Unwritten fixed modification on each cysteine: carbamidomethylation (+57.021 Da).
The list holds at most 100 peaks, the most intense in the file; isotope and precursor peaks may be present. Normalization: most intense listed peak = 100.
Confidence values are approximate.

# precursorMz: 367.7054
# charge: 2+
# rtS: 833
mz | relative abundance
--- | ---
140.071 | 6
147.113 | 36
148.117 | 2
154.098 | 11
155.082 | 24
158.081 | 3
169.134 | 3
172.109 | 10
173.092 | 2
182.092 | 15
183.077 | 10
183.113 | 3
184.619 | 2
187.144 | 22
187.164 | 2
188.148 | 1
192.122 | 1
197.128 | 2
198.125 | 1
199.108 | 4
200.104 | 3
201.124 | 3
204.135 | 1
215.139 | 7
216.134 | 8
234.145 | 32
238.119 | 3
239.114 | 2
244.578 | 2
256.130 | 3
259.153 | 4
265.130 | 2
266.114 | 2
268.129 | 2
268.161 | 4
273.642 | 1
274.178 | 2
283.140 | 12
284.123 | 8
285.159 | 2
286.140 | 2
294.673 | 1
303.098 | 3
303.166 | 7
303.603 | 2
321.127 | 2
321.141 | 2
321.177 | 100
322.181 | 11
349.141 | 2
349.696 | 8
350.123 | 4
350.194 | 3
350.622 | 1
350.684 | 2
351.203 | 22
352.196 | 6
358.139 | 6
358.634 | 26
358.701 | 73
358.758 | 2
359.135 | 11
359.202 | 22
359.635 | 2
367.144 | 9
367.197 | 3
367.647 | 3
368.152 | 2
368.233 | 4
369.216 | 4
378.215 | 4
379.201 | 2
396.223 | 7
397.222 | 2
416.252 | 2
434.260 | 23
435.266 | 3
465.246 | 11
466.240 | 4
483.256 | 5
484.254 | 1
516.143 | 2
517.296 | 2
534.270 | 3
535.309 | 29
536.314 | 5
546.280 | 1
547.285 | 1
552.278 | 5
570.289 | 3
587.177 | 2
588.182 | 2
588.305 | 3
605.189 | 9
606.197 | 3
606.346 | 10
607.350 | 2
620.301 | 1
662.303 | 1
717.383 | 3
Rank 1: QATISSK (confidence 0.99)
Mods: none
Chemical formula: C30H55N9O12
Monoisotopic mass: 733.3970 Da
Precursor mass error: -1.0 ppm
Share of listed intensity explained: 68%
Cleavages seen: 6 of 6
Protein: Albumin (Alb, P07724)
Organism: Mus musculus
Observed mass: 733.396 Da
Residues the ladder does not order: none
Fragment matches: 147.11 y1 +K; 234.15 y2 +S; 321.18 y3 +S; 434.26 y4 +I; 535.31 y5 +T; 268.16 y5^2; 606.35 y6 +A; 200.10 b2 +QA; 588.31 b6; 216.13 y2-H2O; 303.17 y3-H2O; 416.25 y4-H2O; 517.30 y5-H2O; 259.15 y5-H2O^2; 294.67 y6-H2O^2; 182.09 b2-H2O; 183.08 b2-NH3; 283.14 b3-H2O; 284.12 b3-NH3; 396.22 b4-H2O; 483.26 b5-H2O; 570.29 b6-H2O; 172.11 a2; 358.70 precursor-H2O^2; 155.08 int. AT-H2O; 173.09 int. AT; 183.11 int. IS-H2O; 187.14 int. TI-CO; 197.13 int. TI-H2O; 201.12 int. IS; 215.14 int. TI; 148.12 y1 iso1; 188.15 int. TI-CO iso1; 322.18 y3 iso1; 359.20 precursor-H2O^2 iso1; 435.27 y4 iso1; 536.31 y5 iso1; 607.35 y6 iso1

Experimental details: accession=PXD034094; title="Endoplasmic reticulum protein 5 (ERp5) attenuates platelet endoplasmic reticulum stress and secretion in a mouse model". The material is from Mus musculus. enzyme=trypsin. Instrument and fragmentation method: Q Exactive HF, HCD.